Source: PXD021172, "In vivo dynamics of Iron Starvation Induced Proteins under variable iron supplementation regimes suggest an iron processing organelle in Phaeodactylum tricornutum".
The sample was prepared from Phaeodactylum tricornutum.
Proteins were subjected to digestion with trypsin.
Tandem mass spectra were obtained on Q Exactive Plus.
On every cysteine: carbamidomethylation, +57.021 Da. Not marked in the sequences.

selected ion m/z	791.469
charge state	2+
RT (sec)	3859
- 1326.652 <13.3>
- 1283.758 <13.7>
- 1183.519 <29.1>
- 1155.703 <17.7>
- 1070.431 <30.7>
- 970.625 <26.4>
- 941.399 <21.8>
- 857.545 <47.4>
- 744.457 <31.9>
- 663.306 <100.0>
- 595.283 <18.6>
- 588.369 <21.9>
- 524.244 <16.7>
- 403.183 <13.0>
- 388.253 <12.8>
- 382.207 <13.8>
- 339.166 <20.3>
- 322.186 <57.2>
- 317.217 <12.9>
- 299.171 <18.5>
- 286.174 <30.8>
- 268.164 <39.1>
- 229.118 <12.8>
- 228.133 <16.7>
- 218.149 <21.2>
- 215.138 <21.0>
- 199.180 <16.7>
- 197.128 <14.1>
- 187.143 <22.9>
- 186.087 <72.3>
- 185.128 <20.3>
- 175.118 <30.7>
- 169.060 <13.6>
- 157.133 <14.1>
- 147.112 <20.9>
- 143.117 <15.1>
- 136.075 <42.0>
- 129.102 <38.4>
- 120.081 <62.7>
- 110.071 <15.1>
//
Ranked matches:
* ANLGANAILGVSLAVAK (confidence 99%)
Modifications: none
Formula: C70H124N20O21
Intensity explained: 39%
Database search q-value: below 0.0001
From protein: phosphopyruvate hydratase (Q5WQL9)
Location: 87-103
Protein's organism: Phaeodactylum tricornutum
Measured neutral mass: 1580.923 Da
Peak annotations: 147.112 = y1; 218.149 = y2; 317.217 = y3; 388.253 = y4; 588.369 = y6; 744.457 = y8; 857.545 = y9; 970.625 = y10; 1155.703 = y12; 1283.758 = y14; 186.087 = b2; 299.171 = b3; 129.102 = y1-H2O; 169.060 = b2-NH3; 339.166 = b4-NH3; 524.244 = b6-NH3; 595.283 = b7-NH3